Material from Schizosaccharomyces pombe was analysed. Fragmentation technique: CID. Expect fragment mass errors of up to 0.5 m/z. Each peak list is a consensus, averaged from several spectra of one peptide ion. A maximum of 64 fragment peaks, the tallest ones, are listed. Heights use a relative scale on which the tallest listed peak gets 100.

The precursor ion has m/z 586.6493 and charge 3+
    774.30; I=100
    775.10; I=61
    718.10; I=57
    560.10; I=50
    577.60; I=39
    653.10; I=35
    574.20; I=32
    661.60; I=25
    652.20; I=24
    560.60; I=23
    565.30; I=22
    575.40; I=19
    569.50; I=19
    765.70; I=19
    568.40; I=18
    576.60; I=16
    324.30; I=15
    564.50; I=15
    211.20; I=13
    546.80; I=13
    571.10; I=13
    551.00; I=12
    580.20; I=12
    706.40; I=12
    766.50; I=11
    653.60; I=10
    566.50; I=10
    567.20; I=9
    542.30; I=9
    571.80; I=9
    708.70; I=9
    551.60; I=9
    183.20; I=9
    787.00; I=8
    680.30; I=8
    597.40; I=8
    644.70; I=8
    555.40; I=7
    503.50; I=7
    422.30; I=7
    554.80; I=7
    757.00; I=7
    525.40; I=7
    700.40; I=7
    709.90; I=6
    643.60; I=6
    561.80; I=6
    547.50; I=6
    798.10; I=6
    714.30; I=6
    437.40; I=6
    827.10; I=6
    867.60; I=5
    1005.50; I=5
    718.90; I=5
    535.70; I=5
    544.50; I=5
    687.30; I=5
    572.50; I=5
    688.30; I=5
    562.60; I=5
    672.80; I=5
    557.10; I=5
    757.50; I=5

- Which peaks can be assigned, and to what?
  422.30 = y4 | 569.50 = y5 +F | 706.40 = y6 +H | 1005.50 = y10 | 503.50 = y10++ | 546.80 = y11++ +S | 597.40 = y12++ +T | 661.60 = y13++ +Q | 718.10 = y14++ +L | 774.30 = y15++ +I | 211.20 = b2 +PI | 324.30 = b3 +I | 437.40 = b4 +L | 565.30 = b5 +Q | 867.60 = b8 +TSN | 183.20 = a2

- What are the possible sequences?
  * PIILQTSNGGAHFFAGK, probability 0.99